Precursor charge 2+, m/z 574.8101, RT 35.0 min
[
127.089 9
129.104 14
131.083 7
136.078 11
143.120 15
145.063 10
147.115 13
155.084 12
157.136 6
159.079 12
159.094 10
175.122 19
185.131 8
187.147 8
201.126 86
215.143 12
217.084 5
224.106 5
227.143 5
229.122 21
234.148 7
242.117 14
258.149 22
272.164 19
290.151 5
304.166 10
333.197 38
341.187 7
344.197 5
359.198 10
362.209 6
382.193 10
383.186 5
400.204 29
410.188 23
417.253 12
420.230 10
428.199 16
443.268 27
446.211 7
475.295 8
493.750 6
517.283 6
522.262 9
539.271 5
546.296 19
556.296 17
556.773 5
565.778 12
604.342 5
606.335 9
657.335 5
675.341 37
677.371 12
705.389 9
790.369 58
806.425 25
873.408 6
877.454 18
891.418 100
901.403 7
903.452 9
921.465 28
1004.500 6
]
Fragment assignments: 147.115 y1, 443.268 y4, 606.335 y5, 677.371 y6, 877.454 y8, 159.079 b2, 272.164 b3, 129.104 y1-H2O, 201.126 y2-NH3, 131.083 a2, 136.078 imm. Y
Sequence: SALAEAYPQAK
Assignment confidence: near certain, 99%
Modified residues: none
Chemical formula: C51H81N13O17
Monoisotopic mass: 1147.5873 Da
Backbone bonds with an ion: 6 of 10
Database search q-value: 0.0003
From protein: Release factor glutamine methyltransferase (prmC, A0A1D2LSR5)
Residues: 252-262
Organism: Brochothrix thermosphacta

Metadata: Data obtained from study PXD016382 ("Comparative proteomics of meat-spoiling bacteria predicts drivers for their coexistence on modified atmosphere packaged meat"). Sample conditions: material: bacterial cells; medium: meat simulation medium; time: exponential growth phase. The enzyme used for digestion was trypsin. Instrument and fragmentation method: Q Exactive HF-X, HCD.